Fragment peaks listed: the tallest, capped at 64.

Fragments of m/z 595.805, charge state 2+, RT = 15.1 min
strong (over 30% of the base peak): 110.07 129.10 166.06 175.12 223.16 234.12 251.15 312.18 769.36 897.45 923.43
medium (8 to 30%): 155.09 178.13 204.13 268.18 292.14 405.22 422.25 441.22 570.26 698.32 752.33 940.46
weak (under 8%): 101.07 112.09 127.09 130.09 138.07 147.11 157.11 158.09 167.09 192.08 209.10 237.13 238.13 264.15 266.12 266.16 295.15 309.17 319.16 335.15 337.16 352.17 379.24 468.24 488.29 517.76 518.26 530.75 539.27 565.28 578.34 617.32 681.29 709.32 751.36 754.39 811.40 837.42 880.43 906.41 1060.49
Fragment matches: 175.12 (y1 +R) | 312.18 (y2 +H) | 441.22 (y3 +E) | 570.26 (y4 +E) | 698.32 (y5 +Q) | 769.36 (y6 +A) | 897.45 (y7 +K) | 517.76 (y8 2+ +H) | 422.25 (b3 +(carb)-LHK) | 157.11 (y1-H2O) | 158.09 (y1-NH3) | 295.15 (y2-NH3) | 681.29 (y5-NH3) | 752.33 (y6-NH3) | 880.43 (y7-NH3) | 405.22 (b3-NH3) | 129.10 (a1) | 266.16 (a2) | 101.07 (immonium Q) | 110.07 (immonium H) | 112.09 (immonium R-NH3)
Best candidate: (carb)-LHKAQEEHR [fair, 80%]; else LHK(carb)AQEEHR [speculative, 20%]
The doubt is over which residue is modified.
From protein: Stromal interaction molecule 1 (STIM1, Q13586)
Species: Homo sapiens

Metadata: The sample was sourced from Homo sapiens. Experimental condition: clinical group: histologically normal; time: adult; material: CD4+ T cells; extract: SDS-PAGE gel protein fractionation; method: gel fractionation, LTQ Orbitrap Velos; fraction: 33. Digestion protease: trypsin. Fragment ions were generated by HCD.